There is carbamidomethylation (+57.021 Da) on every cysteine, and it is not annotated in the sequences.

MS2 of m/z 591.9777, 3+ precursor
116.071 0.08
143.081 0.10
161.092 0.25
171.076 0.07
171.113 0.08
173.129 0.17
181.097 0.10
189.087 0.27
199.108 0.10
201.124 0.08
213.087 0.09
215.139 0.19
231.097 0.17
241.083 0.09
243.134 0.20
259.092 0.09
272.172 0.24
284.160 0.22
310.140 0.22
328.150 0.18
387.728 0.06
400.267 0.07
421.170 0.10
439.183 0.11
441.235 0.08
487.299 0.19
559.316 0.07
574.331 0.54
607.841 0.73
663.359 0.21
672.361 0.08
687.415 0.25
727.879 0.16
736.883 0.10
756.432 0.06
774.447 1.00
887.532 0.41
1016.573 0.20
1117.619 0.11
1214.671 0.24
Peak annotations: {"272.17": "y2", "400.27": "y3", "487.30": "y4", "574.33": "y5", "687.42": "y6", "774.45": "y7", "387.73": "y7(2+)", "887.53": "y8", "1016.57": "y9", "1117.62": "y10", "559.32": "y10(2+)", "1214.67": "y11", "607.84": "y11(2+)", "672.36": "y12(2+)", "736.88": "y13(2+)", "189.09": "b2", "756.43": "y7-H2O", "663.36": "y12-H2O(2+)", "727.88": "y13-H2O(2+)", "171.08": "b2-H2O", "284.16": "b3-H2O", "161.09": "a2", "171.11": "int(PT-CO)", "173.13": "int(SI-CO)", "181.10": "int(PT-H2O)", "199.11": "int(PT)", "201.12": "int(SI)", "213.09": "int(TE-H2O)", "215.14": "int(IQ(+0.98)-CO)", "231.10": "int(TE)", "241.08": "int(Q(+0.98)E-H2O)", "243.13": "int(IQ(+0.98))", "259.09": "int(Q(+0.98)E)", "310.14": "int(EPT-H2O)", "328.15": "int(EPT)", "441.24": "int(PTEI)"}
Top hit: TSIQ(+0.98)EPTEISLSSKPR - 99%
Mods: deamidation on Q4
Theoretical neutral mass: 1772.9156 Da
Precursor error: -2.4 ppm
Matched intensity: 95%
Protein match: Angiopoietin-related protein 3 (ANGPTL3, Q9Y5C1)
Residues: 206-221

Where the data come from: The material is from Homo sapiens. Digestion: trypsin. Peptide fragmentation: HCD.